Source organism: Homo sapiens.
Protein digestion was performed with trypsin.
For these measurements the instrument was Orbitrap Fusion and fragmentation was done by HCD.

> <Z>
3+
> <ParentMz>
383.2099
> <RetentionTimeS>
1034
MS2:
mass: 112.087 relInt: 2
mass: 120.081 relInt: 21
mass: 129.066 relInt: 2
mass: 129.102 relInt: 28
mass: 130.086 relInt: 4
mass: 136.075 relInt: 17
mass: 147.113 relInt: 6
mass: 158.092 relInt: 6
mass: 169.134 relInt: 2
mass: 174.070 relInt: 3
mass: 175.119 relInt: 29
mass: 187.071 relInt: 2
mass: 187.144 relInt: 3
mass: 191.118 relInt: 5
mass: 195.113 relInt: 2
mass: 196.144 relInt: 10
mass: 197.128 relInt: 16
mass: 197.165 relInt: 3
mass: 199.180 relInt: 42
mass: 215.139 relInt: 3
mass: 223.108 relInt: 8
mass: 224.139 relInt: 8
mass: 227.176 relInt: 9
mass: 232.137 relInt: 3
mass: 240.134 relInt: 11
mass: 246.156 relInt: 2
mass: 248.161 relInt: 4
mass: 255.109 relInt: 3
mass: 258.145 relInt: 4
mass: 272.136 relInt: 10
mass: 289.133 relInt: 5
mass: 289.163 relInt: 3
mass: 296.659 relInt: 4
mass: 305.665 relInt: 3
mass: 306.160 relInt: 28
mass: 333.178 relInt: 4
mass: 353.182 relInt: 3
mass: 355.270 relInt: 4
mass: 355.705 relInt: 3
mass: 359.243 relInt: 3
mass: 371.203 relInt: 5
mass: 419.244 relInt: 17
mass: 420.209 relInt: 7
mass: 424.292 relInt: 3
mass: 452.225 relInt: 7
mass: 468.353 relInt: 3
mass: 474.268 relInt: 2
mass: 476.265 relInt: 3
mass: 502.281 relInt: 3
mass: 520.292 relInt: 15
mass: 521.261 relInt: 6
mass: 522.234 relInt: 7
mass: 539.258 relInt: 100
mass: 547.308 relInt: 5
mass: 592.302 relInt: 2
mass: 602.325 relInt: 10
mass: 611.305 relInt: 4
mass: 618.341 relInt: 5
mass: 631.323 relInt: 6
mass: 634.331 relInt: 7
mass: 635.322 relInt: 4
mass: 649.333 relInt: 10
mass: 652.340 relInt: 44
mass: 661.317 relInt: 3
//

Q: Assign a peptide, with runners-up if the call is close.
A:
- QLEKETLMR, 99%

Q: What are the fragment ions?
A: 112.087 [imm. R-NH3] | 158.092 [y1-NH3] | 175.119 [y1] | 224.139 [b2-H2O] | 289.133 [y2-NH3] | 305.665 [b5-H2O^2] | 306.160 [y2] | 353.182 [b3-H2O] | 419.244 [y3] | 502.281 [y4-H2O] | 520.292 [y4] | 611.305 [b5-NH3] | 631.323 [y5-H2O] | 649.333 [y5]

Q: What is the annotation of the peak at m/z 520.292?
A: The ion y4 accounts for m/z 520.292: the last 4 residues (TLMR), charge 1+.

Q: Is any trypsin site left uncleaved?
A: 1 missed, following K4.